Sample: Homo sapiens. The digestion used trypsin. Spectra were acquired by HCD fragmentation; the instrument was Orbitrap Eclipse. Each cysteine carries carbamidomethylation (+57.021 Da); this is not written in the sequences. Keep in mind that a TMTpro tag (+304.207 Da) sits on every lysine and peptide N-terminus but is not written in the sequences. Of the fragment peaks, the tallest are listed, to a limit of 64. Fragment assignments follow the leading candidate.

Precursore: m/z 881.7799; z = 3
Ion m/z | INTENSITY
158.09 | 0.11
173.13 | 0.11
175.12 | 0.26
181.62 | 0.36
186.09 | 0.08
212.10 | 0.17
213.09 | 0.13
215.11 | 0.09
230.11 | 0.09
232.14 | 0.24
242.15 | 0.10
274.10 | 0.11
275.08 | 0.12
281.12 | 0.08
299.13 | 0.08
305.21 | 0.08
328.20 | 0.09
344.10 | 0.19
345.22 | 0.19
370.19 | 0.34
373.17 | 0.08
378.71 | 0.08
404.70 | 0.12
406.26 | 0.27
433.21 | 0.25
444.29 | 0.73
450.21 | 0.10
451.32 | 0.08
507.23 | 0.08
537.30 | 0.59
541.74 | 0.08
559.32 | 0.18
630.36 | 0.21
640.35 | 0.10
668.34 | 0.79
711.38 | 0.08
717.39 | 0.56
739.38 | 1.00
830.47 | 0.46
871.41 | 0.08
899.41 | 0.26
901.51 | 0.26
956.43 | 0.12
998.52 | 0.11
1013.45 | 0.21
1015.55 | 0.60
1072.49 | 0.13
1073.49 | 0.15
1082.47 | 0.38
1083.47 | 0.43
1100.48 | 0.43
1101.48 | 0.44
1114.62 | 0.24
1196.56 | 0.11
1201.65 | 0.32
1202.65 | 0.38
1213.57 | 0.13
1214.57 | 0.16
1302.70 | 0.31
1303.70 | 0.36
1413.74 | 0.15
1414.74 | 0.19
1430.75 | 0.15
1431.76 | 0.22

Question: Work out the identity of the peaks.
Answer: 175.12: y1 +R; 232.14: y2 +G; 345.22: y3 +L; 444.29: y4 +V; 559.32: y5 +D; 630.36: y6 +A; 717.39: y7 +S; 830.47: y8 +L; 901.51: y9 +A; 1015.55: y10 +N; 1114.62: y11 +V; 1201.65: y12 +S; 1302.70: y13 +T; 1430.75: y14 +Q; 406.26: b1 +T; 537.30: b2 +M; 668.34: b3 +M; 739.38: b4 +A; 899.41: b5 +C; 956.43: b6 +G; 1013.45: b7 +G; 1100.48: b8 +S; 1213.57: b9 +I; 158.09: y1-NH3; 215.11: y2-NH3; 328.20: y3-NH3; 998.52: y10-NH3; 1413.74: y14-NH3; 1082.47: b8-H2O; 640.35: a3; 711.38: a4; 871.41: a5; 1072.49: a8; 186.09: NA internal; 212.10: QT-H2O internal; 230.11: QT internal; 242.15: IQ internal; 274.10: SAD internal; 275.08: CGG internal; 373.17: SADV internal; 305.21: whole tag; 1073.49: a8 iso1; 1083.47: b8-H2O iso1; 1101.48: b8 iso1; 1202.65: y12 iso1; 1214.57: b9 iso1; 1303.70: y13 iso1; 1414.74: y14-NH3 iso1; 1431.76: y14 iso1

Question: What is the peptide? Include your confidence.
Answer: TMMACGGSIQTSVNALSADVLGR
Probability correct: 99%
Alternative assignments: nothing close